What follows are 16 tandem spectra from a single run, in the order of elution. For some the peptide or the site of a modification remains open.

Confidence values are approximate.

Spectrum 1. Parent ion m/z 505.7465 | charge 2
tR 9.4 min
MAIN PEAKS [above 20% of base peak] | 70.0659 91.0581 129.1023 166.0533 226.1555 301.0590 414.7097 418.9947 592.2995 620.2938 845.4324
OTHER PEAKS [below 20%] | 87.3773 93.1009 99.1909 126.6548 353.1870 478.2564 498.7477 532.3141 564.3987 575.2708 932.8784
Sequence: KFDFDELP
Match confidence: possible, 50%
Runners-up: none close
Matched peaks: y(5) (620.2938), immonium P (70.0659)

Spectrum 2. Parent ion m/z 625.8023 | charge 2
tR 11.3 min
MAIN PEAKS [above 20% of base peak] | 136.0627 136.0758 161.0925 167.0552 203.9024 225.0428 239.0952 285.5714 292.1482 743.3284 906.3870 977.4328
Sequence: KAANDENYALAA
Match confidence: probable, 90%
Runners-up: none close
Matched peaks: immonium Y (136.0758), b(8) (906.3870), b(7) (743.3284), b(9) (977.4328), y(2) (161.0925)

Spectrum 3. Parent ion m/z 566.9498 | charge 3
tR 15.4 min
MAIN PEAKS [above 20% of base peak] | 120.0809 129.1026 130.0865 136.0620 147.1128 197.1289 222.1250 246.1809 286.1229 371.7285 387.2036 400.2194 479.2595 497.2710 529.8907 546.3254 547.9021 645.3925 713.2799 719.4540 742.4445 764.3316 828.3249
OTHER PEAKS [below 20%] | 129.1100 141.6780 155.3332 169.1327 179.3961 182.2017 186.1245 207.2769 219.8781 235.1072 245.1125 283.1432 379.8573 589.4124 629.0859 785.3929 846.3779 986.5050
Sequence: FDFDGFDLPVGKDVK
Match confidence: probable, 90%
Runners-up: none close
Matched peaks: y(7) (742.4445), y(1)-H2O (129.1026), y(2) (246.1809), y(5) (546.3254), y(1) (147.1128), y(6) (645.3925), PVGKD internal (497.2710), immonium F (120.0809), y(1)-NH3 (130.0865), VGKD internal (400.2194), y(7)++ (371.7285), a(2) (235.1072)

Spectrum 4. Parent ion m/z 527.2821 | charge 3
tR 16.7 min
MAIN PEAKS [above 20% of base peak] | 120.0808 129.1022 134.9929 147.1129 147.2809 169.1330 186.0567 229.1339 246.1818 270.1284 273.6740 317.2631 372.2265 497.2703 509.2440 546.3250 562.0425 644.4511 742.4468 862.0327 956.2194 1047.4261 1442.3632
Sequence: KFDFDPSPVGKDVK with an M+1 precursor
Match confidence: probable, 85%
Runners-up: none close
Matched peaks: PVGKD internal (497.2703), y(1)-H2O (129.1022), y(2) (246.1818), y(5) (546.3250), y(1) (147.1129), y(7) (742.4468), immonium F (120.0808)

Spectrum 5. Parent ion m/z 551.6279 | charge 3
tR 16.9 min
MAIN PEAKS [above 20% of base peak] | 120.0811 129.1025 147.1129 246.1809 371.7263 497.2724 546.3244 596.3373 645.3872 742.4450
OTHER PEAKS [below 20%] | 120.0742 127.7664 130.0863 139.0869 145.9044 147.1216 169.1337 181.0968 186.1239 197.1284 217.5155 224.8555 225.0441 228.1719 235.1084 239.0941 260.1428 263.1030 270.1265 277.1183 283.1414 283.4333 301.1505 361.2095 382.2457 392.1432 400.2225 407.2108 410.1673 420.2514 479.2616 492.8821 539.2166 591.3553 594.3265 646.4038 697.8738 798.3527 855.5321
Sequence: FDFDRDLPVGKDVK with an M+2 precursor
Match confidence: probable, 90%
Runners-up: none close
Matched peaks: y(1)-H2O (129.1025), y(7) (742.4450), y(2) (246.1809), y(5) (546.3244), immonium F (120.0811), PVGKD internal (497.2724), y(7)++ (371.7263), y(6) (645.3872), y(1) (147.1129), PVGKDV internal (596.3373), PV-CO internal (169.1337), b(2) (263.1030), GK internal (186.1239), GKD internal (301.1505), y(8) (855.5321), y(1)-NH3 (130.0863), PVGK internal (382.2457), y(3) (361.2095), PV internal (197.1284), b(3) (410.1673), a(2) (235.1084), y(2)-H2O (228.1719)

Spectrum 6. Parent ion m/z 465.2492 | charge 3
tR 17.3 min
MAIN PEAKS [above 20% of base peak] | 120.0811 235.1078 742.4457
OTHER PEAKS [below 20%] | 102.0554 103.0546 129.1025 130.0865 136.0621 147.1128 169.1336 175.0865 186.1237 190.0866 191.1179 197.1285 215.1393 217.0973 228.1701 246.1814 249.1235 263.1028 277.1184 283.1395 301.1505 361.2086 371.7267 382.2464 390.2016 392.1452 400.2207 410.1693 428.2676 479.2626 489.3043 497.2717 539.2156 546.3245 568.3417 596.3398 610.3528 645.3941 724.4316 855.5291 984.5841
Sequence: no confident match

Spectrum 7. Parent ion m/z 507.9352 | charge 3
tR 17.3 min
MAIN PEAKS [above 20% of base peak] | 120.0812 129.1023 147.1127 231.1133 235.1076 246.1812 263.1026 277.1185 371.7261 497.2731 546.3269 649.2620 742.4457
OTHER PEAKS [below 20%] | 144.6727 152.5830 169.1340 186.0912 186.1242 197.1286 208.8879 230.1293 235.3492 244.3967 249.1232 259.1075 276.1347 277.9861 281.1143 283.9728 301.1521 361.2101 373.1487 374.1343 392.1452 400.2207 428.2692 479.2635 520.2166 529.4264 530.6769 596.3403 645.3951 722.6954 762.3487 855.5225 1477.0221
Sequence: unassigned

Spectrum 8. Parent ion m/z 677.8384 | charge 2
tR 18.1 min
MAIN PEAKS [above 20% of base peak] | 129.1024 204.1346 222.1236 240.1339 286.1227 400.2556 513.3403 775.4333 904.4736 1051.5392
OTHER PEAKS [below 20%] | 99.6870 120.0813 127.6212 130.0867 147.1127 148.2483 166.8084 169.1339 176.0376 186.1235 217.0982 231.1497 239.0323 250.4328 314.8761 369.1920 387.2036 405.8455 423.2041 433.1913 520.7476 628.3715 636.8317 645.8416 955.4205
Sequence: KFDFDVDSPVGK with an M+1 precursor
Match confidence: probable, 85%
Runners-up: none close
Matched peaks: y(4) (400.2556), y(1)-H2O (129.1024), y(2) (204.1346), y(2)-H2O (186.1235), y(1) (147.1127), y(1)-NH3 (130.0867), immonium F (120.0813)

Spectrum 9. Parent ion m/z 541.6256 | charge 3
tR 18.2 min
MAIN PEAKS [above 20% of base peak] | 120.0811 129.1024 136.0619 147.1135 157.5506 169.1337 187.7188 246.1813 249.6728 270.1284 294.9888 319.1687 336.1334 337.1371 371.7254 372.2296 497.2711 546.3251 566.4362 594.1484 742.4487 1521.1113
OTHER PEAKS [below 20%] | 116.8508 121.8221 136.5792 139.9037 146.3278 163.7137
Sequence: KFDFDNLPVGKDVK with an M+1 precursor
Match confidence: probable, 90%
Runners-up: none close
Matched peaks: y(7) (742.4487), immonium F (120.0811), PVGKD internal (497.2711), y(5) (546.3251), y(2) (246.1813), y(1)-H2O (129.1024), y(7)++ M+1 (372.2296), y(7)++ (371.7254), y(1) (147.1135)

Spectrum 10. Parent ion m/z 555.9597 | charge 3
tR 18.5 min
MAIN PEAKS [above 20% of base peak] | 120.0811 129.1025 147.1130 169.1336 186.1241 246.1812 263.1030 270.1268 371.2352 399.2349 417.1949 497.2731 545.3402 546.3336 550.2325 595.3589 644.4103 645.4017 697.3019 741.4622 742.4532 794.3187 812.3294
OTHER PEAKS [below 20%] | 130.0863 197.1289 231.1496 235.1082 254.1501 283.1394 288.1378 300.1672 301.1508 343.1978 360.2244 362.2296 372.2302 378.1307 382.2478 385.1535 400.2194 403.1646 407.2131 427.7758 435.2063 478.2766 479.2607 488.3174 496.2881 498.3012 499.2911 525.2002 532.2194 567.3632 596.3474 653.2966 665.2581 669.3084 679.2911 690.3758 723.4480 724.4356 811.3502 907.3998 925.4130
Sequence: [Formyl]-MKFDFDVILPWVK
Match confidence: likely, 65%
Runners-up: [Formyl]-MKFDFDIVLPWVK, unlikely, 25%
Matched peaks, assuming the first: y(1)-H2O (129.1025), b(6) (812.3294), b(4) (550.2325), immonium F (120.0811), b(2)-H2O (270.1268), b(6)-H2O (794.3187), y(2) (246.1812), y(1) (147.1130), b(5) (697.3019), b(3)-H2O (417.1949), b(3) (435.2063), DFD internal (378.1307), y(1)-NH3 (130.0863), FDFD internal (525.2002), LPWV internal (496.2881), b(4)-H2O (532.2194), b(2) (288.1378), y(7)++ (427.7758), a(5) (669.3084), b(5)-H2O (679.2911), a(3) (407.2131)

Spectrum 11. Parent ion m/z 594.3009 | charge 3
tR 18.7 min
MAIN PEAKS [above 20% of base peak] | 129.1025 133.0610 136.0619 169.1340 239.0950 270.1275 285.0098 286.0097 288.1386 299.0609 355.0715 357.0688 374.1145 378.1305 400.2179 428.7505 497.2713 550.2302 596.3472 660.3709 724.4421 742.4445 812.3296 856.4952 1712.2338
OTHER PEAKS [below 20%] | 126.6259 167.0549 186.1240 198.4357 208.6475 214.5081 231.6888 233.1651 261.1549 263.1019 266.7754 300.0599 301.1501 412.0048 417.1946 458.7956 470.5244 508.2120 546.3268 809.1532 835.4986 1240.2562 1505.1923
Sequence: [Formyl]-MKFDFDNLPVGKDVK
Match confidence: unlikely, 35%
Runners-up: none close
Matched peaks: y(1)-H2O (129.1025), b(6) (812.3296), PVGKD internal (497.2713), b(4) (550.2302), y(7) (742.4445), VGKD internal (400.2179), b(2)-H2O (270.1275), b(2)-NH3++ (136.0619), y(7)-H2O (724.4421), DFD internal (378.1305), b(2) (288.1386), y(5) (546.3268), GKD internal (301.1501), b(3)-H2O (417.1946)

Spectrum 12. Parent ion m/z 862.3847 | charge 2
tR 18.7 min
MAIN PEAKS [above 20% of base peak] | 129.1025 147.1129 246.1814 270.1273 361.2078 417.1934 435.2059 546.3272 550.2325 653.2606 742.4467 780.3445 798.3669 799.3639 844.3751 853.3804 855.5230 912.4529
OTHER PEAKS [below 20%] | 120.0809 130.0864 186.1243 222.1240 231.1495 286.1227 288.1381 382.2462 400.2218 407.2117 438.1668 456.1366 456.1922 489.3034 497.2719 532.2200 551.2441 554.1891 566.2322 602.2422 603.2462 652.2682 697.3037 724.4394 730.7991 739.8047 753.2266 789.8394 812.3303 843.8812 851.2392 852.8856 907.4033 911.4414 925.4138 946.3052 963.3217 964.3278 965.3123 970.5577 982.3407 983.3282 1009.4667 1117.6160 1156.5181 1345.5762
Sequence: [Formyl]-MKFDFDYFDSPVGK
Match confidence: possible, 40%
Runners-up: none close
Matched peaks: y(1)-H2O (129.1025), b(2)-H2O (270.1273), b(4) (550.2325), y(1) (147.1129), b(3)-H2O (417.1934), b(3) (435.2059), prec-H2O++ (853.3804), y(8) (912.4529), b(6) (812.3303), a(3) (407.2117), b(4)-H2O (532.2200), y(1)-NH3 (130.0864), immonium F (120.0809), b(2) (288.1381), y(4)-H2O (382.2462), b(5) (697.3037), y(2)-H2O (186.1243), y(9)-H2O (1009.4667)

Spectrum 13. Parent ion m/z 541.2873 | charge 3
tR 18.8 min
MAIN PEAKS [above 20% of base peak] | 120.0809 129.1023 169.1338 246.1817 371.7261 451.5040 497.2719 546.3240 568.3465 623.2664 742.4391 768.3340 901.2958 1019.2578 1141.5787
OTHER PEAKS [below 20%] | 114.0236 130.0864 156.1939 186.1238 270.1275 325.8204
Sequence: KFDFDNLPVGKDVK
Match confidence: possible, 60%
Runners-up: none close
Matched peaks: y(7) (742.4391), y(1)-H2O (129.1023), y(2) (246.1817), immonium F (120.0809), y(5) (546.3240), PVGKD internal (497.2719), y(7)++ (371.7261), y(1)-NH3 (130.0864)

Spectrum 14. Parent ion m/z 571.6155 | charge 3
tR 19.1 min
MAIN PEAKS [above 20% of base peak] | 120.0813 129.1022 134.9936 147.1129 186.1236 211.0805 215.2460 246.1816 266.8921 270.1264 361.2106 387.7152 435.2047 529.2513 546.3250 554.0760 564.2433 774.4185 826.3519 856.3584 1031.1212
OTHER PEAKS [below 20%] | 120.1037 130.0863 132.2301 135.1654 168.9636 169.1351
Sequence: KFDFDNDSPVGKDVK with an M+2 precursor
Match confidence: likely, 75%
Runners-up: KFDFDDDSPVGKDVK with an M+1 precursor, unlikely, 10%
Matched peaks, assuming the first: y(1)-H2O (129.1022), y(2) (246.1816), y(1) (147.1129), y(5) (546.3250), immonium F (120.0813), y(3) (361.2106), y(1)-NH3 (130.0863)

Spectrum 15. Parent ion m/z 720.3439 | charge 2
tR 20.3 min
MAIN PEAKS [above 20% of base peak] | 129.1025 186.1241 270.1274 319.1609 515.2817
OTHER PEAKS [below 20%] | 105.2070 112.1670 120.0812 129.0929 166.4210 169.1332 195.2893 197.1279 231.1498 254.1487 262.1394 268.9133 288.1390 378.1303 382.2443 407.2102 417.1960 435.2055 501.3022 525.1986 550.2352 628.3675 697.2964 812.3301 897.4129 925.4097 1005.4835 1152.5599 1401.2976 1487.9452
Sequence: [Formyl]-MKFDFDLPVGKD
Match confidence: probable, 90%
Runners-up: none close
Matched peaks: GK internal (186.1241), y(5) (515.2817), b(2)-H2O (270.1274), y(3) (319.1609), PVGK internal (382.2443), b(4) (550.2352), b(3)-H2O (417.1960), immonium F (120.0812), b(3) (435.2055), y(2) (262.1394), y(10) (1152.5599), PV internal (197.1279), a(3) (407.2102), b(6) (812.3301), PV-CO internal (169.1332), DFD internal (378.1303), y(6) (628.3675), PVG internal (254.1487), y(9) (1005.4835), b(5) (697.2964), b(2) (288.1390), FDFD internal (525.1986), b(7) (925.4097), a(7) (897.4129)

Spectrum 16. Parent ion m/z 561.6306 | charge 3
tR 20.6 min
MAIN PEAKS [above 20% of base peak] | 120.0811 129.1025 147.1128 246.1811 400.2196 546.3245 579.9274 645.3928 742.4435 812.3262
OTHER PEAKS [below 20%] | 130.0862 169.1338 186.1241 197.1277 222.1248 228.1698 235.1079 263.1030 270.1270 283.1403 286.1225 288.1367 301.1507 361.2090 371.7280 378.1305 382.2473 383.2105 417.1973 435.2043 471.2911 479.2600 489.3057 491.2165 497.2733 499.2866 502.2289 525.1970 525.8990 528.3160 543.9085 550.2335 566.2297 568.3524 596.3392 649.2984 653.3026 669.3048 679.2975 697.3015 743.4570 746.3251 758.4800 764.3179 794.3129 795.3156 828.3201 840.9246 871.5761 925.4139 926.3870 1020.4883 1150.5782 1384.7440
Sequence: KFDFDGDLPVGKDVK with an M+3 precursor
Match confidence: probable, 85%
Runners-up: MKFDFDRPVGKDVK with an M+1 precursor, unlikely, 15%
Matched peaks, assuming the first: y(5) (546.3245), y(1)-H2O (129.1025), y(2) (246.1811), y(6) (645.3928), y(7) (742.4435), VGKD internal (400.2196), immonium F (120.0811), y(1) (147.1128), GKD internal (301.1507), y(7)++ (371.7280), PVGKD internal (497.2733), y(3) (361.2090), y(1)-NH3 (130.0862), DFD internal (378.1305), y(2)-H2O (228.1698), PVGK internal (382.2473), FDFD internal (525.1970), PVGKDV internal (596.3392), y(4) (489.3057), y(4)-H2O (471.2911), y(5)-H2O (528.3160), b(5) (653.3026)

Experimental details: Conditions of this sample: organism: none (cell-free translation system, Escherichia coli components); material: cell-free translation products (peptides). enzyme=trypsin. Fragmentation was carried out by HCD, with Q Exactive as the instrument.